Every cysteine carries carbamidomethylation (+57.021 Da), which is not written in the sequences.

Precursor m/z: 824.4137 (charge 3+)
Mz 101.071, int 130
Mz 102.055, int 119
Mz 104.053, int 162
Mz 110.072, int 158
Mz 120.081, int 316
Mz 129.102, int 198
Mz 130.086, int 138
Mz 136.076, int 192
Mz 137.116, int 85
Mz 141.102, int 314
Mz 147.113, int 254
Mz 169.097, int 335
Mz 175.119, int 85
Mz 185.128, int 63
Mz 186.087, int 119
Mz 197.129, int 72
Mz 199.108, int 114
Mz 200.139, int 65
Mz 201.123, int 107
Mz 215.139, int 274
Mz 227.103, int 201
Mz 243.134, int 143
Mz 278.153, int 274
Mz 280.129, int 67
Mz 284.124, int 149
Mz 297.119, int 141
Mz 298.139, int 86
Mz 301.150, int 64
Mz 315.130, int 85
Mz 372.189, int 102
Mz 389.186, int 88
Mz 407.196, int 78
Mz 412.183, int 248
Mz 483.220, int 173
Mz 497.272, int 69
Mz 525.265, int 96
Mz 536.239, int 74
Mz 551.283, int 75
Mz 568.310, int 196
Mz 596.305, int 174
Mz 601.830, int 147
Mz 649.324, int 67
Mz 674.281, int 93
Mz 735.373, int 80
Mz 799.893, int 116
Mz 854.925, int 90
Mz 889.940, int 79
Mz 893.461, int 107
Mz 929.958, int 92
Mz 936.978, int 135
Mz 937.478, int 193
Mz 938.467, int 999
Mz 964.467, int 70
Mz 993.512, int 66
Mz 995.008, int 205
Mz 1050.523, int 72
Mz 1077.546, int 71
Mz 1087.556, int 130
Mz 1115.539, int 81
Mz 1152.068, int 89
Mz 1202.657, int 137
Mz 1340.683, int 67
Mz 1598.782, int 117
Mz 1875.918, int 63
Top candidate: APEGQLPAFNEDGLRQVLEEMK, 0.99
Mods: none | Monoisotopic mass: 2470.2162 Da | Error: +1.2 ppm | Explained intensity: 75% | Bonds covered: 11 of 21 | From protein: DNA replication complex GINS protein PSF1 (GINS1, Q14691) | Position in protein: 16-37 | Protein's organism: Homo sapiens | Precursor neutral mass: 2470.219 Da
Annotation:
Mz 101.071, int 130, label imm(Q)
Mz 102.055, int 119, label imm(E)
Mz 104.053, int 162, label imm(M)
Mz 110.072, int 158, label unassigned
Mz 120.081, int 316, label imm(F)
Mz 129.102, int 198, label y1-H2O
Mz 130.086, int 138, label y1-NH3
Mz 136.076, int 192, label unassigned
Mz 137.116, int 85, label unassigned
Mz 141.102, int 314, label a2
Mz 147.113, int 254, label y1
Mz 169.097, int 335, label b2
Mz 175.119, int 85, label unassigned
Mz 185.128, int 63, label unassigned
Mz 186.087, int 119, label internal GQ
Mz 197.129, int 72, label unassigned
Mz 199.108, int 114, label internal PE-CO
Mz 200.139, int 65, label unassigned
Mz 201.123, int 107, label unassigned
Mz 215.139, int 274, label internal LE-CO
Mz 227.103, int 201, label internal PE
Mz 243.134, int 143, label internal LE
Mz 278.153, int 274, label y2
Mz 280.129, int 67, label b3-H2O
Mz 284.124, int 149, label internal PEG
Mz 297.119, int 141, label internal EGQ-H2O
Mz 298.139, int 86, label b3
Mz 301.150, int 64, label unassigned
Mz 315.130, int 85, label internal EGQ
Mz 372.189, int 102, label unassigned
Mz 389.186, int 88, label y3-H2O
Mz 407.196, int 78, label y3
Mz 412.183, int 248, label internal PEGQ
Mz 483.220, int 173, label b5
Mz 497.272, int 69, label unassigned
Mz 525.265, int 96, label internal PEGQL
Mz 536.239, int 74, label y4
Mz 551.283, int 75, label unassigned
Mz 568.310, int 196, label a6
Mz 596.305, int 174, label b6
Mz 601.830, int 147, label y10++
Mz 649.324, int 67, label y5
Mz 674.281, int 93, label internal PAFNED
Mz 735.373, int 80, label unassigned
Mz 799.893, int 116, label unassigned
Mz 854.925, int 90, label unassigned
Mz 889.940, int 79, label y15++
Mz 893.461, int 107, label unassigned
Mz 929.958, int 92, label y16-NH3++
Mz 936.978, int 135, label unassigned
Mz 937.478, int 193, label unassigned
Mz 938.467, int 999, label y16++
Mz 964.467, int 70, label unassigned
Mz 993.512, int 66, label unassigned
Mz 995.008, int 205, label y17++
Mz 1050.523, int 72, label y18-NH3++
Mz 1077.546, int 71, label unassigned
Mz 1087.556, int 130, label y19++
Mz 1115.539, int 81, label unassigned
Mz 1152.068, int 89, label y20++
Mz 1202.657, int 137, label y10
Mz 1340.683, int 67, label unassigned
Mz 1598.782, int 117, label unassigned
Mz 1875.918, int 63, label y16

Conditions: Organism of origin: Homo sapiens. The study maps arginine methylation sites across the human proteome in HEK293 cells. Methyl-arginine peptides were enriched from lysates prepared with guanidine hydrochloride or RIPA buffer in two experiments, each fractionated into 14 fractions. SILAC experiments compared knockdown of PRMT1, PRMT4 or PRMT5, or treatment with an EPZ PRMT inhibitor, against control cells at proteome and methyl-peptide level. Conditions of this sample: strain: HEK293; material: cells; extract: total proteome; method: SILAC labelling; fraction: 04. Cleaved with trypsin. Fragmented using HCD.